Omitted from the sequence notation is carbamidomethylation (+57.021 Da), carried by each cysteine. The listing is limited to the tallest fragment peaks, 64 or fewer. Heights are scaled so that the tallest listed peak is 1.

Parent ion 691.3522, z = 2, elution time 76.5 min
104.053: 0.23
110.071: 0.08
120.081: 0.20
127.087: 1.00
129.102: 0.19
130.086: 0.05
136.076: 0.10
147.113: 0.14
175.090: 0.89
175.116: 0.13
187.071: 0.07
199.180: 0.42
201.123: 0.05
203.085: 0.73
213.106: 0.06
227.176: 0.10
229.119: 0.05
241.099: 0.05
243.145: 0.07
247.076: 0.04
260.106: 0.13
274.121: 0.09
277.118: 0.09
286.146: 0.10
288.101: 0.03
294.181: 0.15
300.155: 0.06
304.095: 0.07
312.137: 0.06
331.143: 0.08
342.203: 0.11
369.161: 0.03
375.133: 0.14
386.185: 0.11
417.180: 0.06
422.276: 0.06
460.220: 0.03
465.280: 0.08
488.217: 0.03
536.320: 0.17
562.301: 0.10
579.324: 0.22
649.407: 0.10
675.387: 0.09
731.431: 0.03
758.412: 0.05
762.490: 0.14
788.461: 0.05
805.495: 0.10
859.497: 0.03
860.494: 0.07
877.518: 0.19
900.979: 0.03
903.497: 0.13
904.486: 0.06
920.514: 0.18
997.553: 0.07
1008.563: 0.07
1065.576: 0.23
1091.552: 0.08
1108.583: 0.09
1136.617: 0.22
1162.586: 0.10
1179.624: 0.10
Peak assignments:
  104.053 M immonium
  120.081 F immonium
  129.102 y1-H2O
  130.086 y1-NH3
  147.113 y1
  175.090 a2
  199.180 LI-CO internal
  201.123 DL-CO internal
  203.085 b2
  227.176 LI internal
  229.119 DL internal
  247.076 MD internal
  260.106 MAG internal
  274.121 b3
  294.181 y2
  304.095 GMD internal
  331.143 b4
  342.203 DLI internal
  375.133 AGMD internal
  417.180 GMDL internal
  465.280 y3
  562.301 y4-NH3
  579.324 y4
  675.387 y5-NH3
  788.461 y6-NH3
  805.495 y6
  903.497 y7-NH3
  920.514 y7
  1091.552 y9-NH3
  1108.583 y9
  1162.586 y10-NH3
  1179.624 y10
ID: AMAGMDLINK[+43.0058]FK 0.85
Modifications: carbamylation on K10 | Molecular formula: C60H100N16O17S2 | Theoretical neutral mass: 1380.6894 Da | Precursor error: +0.3 ppm | Cleavages seen: 9 of 11 | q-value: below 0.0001 | From protein: Vitellogenin domain-containing protein (DPMN_192633, A0A9D4BFA6) | Location: 853-864 | Species: Dreissena polymorpha | Stretches of unproven order: A1-M2

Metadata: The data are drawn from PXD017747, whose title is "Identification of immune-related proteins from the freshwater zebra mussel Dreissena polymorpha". Biological source: Dreissena polymorpha. The protease used was trypsin. Analysis was carried out on Q Exactive HF.